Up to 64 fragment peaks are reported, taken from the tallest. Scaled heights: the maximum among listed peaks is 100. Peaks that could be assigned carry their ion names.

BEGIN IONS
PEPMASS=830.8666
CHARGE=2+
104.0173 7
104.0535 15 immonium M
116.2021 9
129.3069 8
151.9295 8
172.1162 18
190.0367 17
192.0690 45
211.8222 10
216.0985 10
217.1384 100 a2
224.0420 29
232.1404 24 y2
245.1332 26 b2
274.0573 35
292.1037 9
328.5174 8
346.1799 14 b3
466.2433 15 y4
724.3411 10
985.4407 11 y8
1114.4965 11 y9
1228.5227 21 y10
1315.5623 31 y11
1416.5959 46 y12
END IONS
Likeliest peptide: MLTSNENFEEAYGR - 99%
Mods: none
Error: -0.7 ppm
Explained intensity: 58%
Bond coverage: 7 of 13
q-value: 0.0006
Protein match: Putative RNA methyltransferase YpsC (ypsC, P50840)
Residues: 338-351
Specificity: one end was not made by the enzyme

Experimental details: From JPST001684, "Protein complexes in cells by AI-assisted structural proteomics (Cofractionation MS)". The analysed material came from Bacillus subtilis subsp. subtilis str. 168. The sample: strain: 168. Digestion protease: trypsin. The experiment used Q Exactive as its mass spectrometer.